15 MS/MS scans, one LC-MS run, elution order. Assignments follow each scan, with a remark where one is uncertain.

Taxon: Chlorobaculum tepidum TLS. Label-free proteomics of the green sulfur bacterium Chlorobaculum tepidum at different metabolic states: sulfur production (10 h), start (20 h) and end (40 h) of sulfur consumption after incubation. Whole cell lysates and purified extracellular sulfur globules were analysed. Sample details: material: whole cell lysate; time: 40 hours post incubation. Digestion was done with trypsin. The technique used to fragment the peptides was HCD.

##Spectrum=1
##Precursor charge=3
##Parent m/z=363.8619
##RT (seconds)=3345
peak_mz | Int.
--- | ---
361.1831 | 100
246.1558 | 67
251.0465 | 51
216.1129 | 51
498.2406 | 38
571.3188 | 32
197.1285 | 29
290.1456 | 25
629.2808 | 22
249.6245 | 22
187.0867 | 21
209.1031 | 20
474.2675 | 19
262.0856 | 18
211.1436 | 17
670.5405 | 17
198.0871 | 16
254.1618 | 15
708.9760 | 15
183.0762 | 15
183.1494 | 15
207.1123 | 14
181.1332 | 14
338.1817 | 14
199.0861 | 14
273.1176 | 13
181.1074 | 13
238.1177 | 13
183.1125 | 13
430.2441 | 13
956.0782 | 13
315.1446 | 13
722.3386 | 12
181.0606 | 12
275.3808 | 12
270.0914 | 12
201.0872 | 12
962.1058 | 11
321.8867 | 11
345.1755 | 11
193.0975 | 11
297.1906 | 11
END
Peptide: no peptide assigned

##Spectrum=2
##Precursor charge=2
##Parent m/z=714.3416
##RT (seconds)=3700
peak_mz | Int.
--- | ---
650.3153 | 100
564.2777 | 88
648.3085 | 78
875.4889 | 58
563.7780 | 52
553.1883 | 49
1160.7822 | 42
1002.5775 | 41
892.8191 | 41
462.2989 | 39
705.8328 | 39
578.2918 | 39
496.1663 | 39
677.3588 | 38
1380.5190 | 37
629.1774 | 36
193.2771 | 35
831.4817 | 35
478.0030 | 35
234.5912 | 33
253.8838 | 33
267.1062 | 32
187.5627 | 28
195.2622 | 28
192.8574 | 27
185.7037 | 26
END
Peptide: unknown

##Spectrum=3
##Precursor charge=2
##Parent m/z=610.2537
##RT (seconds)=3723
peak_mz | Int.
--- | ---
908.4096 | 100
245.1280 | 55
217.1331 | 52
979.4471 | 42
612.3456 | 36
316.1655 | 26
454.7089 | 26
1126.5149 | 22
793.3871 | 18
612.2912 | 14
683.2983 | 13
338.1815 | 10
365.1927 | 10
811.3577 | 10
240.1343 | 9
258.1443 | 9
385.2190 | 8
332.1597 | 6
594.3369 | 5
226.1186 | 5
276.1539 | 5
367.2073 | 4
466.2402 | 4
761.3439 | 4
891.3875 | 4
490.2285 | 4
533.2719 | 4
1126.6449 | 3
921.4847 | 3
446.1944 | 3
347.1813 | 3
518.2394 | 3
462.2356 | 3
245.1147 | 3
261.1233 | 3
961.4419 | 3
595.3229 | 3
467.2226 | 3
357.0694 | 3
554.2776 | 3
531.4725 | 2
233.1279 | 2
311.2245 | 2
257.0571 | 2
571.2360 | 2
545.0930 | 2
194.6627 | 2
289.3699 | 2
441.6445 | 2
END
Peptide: unassigned

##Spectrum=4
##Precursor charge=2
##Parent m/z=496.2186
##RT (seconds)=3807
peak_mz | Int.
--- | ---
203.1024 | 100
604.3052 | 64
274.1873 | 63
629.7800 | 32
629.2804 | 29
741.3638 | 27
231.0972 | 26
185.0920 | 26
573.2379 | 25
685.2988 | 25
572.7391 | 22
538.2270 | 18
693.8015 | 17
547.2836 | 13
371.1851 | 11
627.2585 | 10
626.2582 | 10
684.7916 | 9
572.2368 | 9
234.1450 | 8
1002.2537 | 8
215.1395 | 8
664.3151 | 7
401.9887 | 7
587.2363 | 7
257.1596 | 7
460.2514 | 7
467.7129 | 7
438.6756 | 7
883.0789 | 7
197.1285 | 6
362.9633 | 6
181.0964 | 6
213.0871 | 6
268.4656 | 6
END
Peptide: unknown

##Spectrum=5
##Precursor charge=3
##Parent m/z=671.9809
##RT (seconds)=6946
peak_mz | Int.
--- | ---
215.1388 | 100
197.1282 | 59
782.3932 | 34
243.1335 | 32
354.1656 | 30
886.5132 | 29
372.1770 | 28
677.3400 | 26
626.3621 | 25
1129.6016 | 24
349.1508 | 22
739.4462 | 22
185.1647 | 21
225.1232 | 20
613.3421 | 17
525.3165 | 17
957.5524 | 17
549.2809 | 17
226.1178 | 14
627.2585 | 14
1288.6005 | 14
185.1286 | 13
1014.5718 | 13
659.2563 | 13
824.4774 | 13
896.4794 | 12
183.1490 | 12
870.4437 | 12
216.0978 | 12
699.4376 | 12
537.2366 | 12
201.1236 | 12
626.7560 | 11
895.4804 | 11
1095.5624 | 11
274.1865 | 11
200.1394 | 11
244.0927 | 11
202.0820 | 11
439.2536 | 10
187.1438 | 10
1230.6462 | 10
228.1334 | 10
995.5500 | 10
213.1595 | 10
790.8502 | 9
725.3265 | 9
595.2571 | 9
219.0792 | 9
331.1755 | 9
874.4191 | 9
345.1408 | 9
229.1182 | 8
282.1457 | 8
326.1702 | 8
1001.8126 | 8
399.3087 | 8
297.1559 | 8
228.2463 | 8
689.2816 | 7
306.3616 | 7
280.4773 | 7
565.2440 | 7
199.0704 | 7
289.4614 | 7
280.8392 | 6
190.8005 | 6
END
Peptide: none found
Some peaks fit a peptide that may have been co-isolated: LTDGAFLTGPVPR (2+, m/z 672.37): b2 215.1388, y5 525.3165, y6 626.3621, y7 739.4462, y8 886.5132, y9 957.5524, y10 1014.5718, y11 1129.6016, y12 1230.6462

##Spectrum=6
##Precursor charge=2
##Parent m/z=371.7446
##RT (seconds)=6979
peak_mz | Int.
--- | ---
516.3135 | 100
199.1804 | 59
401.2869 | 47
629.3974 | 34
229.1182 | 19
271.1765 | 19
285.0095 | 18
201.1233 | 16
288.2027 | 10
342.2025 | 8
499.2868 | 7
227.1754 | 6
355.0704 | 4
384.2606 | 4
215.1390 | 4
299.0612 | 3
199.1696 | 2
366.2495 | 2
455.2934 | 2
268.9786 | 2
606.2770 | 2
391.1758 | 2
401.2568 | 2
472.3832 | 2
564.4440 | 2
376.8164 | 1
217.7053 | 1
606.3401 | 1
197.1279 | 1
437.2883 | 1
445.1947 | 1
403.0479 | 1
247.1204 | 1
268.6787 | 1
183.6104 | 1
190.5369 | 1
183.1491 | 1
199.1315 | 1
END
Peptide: not identified

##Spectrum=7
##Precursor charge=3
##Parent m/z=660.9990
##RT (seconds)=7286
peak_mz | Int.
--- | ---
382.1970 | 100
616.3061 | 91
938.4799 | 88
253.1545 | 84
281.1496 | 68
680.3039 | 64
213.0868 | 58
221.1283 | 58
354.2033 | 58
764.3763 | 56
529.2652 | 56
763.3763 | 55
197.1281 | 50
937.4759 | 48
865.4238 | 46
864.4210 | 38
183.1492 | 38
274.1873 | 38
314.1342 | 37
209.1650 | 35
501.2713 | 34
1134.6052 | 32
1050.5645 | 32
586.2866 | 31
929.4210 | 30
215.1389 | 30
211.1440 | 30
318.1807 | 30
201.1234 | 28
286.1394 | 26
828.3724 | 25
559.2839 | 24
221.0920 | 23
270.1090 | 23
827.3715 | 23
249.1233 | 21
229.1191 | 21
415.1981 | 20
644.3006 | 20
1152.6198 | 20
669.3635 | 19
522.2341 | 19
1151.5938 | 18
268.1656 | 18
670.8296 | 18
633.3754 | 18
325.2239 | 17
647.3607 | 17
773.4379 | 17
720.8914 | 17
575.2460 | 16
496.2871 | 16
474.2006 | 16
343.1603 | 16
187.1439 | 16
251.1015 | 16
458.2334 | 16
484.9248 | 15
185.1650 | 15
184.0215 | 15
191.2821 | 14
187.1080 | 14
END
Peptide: not identified
Some peaks fit a peptide that may have been co-isolated: KPVASYYGALTFGTEAM[+15.9949]R (3+, m/z 660.00): b3 325.2239, y4 522.2341, y6 680.3039, y7 827.3715, b9 937.4759, b10 1050.5645

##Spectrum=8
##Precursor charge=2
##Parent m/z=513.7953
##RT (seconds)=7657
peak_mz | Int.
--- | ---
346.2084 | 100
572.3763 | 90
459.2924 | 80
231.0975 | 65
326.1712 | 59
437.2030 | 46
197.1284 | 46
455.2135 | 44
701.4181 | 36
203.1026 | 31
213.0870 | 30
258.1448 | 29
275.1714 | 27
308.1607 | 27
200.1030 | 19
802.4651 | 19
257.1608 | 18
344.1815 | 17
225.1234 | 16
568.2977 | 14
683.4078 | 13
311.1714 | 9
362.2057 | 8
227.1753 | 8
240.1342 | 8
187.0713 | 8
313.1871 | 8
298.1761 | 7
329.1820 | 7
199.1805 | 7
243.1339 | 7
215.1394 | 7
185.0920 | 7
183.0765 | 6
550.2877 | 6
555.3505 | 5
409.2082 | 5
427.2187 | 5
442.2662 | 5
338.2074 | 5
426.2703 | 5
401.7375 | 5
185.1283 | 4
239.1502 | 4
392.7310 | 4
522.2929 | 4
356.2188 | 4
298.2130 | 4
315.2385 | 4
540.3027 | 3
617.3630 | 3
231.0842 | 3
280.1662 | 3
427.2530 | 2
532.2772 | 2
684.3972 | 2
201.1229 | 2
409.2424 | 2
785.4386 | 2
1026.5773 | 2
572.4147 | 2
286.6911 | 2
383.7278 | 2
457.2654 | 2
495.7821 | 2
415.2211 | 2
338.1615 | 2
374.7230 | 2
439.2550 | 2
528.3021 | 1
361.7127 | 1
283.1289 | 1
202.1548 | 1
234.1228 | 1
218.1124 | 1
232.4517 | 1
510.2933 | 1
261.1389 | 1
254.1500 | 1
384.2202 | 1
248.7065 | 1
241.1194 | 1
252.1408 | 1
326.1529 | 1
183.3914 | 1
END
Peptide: [-17.0265]-QITELIAQK
Certainty: 99%
What each peak is:
185.1283: internal-IA
197.1284: a2
199.1805: internal-LI-CO
200.1030: internal-AQ
203.1026: internal-TE-CO
213.0870: internal-TE-H2O
215.1394: internal-IT
225.1234: b2
227.1753: internal-LI
231.0975: internal-TE
243.1339: internal-EL
257.1608: y2-H2O
258.1448: y2-NH3
275.1714: y2
286.6911: y5++
298.1761: a3
298.2130: internal-LIA
308.1607: b3-H2O
313.1871: internal-IAQ
326.1712: b3
329.1820: y3-NH3
338.2074: internal-ELI-H2O
344.1815: internal-ITE
346.2084: y3
356.2188: internal-ELI
392.7310: y7-H2O++
401.7375: y7++
426.2703: internal-LIAQ
427.2187: a4
427.2530: internal-ELIA
437.2030: b4-H2O
442.2662: y4-NH3
455.2135: b4
457.2654: internal-ITEL
459.2924: y4
540.3027: a5
550.2877: b5-H2O
555.3505: y5-NH3
568.2977: b5
572.3763: y5
683.4078: y6-H2O
684.3972: y6-NH3
701.4181: y6
785.4386: y7-NH3
802.4651: y7
1026.5773: parent

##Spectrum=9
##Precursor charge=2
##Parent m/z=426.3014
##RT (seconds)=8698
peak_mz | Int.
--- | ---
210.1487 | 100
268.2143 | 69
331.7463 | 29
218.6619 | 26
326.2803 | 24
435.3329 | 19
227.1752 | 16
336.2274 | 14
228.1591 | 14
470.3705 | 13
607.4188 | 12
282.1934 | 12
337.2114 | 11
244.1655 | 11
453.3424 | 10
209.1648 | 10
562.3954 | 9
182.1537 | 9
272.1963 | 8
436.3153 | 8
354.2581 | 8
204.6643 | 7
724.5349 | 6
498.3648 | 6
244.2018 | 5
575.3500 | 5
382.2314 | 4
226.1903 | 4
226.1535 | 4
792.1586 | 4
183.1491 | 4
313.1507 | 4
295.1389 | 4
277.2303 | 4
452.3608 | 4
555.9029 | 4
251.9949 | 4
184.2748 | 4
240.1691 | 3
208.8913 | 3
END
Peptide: no confident match

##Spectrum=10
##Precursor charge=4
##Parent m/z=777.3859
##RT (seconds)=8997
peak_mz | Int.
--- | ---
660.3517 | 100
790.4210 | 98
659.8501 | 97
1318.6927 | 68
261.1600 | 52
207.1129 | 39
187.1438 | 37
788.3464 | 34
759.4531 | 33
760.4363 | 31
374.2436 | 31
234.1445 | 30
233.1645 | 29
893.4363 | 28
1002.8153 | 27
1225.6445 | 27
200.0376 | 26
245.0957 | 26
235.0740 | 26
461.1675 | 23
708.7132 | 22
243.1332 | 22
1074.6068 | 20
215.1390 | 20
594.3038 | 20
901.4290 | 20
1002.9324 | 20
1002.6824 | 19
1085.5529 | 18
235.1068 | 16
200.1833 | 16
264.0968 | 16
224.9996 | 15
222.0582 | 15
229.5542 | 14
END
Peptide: unassigned

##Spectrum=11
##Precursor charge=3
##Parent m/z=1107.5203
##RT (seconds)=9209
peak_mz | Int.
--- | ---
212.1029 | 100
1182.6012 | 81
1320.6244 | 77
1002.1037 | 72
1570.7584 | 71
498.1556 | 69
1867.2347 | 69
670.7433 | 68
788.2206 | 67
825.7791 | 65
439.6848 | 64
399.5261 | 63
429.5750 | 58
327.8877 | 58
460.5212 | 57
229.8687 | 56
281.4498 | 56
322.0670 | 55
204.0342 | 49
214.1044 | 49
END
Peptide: none found

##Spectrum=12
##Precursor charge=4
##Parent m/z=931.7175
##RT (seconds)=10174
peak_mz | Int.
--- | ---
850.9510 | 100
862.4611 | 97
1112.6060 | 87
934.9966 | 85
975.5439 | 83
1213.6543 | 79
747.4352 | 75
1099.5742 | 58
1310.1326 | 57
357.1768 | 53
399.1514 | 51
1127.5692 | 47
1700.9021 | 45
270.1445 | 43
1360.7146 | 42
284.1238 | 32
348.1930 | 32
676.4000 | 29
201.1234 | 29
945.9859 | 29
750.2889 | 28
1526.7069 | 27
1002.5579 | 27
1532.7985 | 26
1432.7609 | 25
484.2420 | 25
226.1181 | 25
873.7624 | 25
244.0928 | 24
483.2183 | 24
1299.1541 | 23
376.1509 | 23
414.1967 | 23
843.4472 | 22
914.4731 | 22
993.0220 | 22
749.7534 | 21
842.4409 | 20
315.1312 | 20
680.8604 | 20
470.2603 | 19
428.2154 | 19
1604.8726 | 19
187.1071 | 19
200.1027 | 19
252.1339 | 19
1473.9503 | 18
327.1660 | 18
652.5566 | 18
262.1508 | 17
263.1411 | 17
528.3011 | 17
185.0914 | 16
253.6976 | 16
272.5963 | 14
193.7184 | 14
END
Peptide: unassigned

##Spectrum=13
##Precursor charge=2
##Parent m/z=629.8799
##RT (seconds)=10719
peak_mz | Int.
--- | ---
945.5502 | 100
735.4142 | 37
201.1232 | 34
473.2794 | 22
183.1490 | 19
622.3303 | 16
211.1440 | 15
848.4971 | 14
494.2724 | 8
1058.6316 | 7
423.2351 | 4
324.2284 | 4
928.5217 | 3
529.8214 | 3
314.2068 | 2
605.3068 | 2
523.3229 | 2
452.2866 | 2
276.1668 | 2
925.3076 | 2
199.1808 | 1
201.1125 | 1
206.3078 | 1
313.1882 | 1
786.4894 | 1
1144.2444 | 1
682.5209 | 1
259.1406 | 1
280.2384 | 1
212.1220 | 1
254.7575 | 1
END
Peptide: unassigned

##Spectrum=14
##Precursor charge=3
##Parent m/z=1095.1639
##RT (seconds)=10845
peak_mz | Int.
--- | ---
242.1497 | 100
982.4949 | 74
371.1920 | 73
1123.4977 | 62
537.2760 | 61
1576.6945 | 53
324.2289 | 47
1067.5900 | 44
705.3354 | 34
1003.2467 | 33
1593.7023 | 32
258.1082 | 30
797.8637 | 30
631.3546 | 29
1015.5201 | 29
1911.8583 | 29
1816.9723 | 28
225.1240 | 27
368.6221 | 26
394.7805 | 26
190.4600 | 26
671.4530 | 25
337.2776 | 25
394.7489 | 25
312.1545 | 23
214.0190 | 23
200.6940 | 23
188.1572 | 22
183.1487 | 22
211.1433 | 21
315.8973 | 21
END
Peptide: unidentified

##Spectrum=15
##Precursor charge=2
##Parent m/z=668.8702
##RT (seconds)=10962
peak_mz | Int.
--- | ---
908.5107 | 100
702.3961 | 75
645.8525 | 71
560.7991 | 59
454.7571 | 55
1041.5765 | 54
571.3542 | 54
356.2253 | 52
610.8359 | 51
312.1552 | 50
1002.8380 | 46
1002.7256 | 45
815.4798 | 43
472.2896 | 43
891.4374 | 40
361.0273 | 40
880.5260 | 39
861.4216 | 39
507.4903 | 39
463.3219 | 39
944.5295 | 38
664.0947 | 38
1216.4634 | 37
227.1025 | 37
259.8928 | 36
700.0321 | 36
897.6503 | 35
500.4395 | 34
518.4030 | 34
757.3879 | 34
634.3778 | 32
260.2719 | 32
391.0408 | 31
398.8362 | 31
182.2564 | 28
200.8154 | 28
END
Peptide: unidentified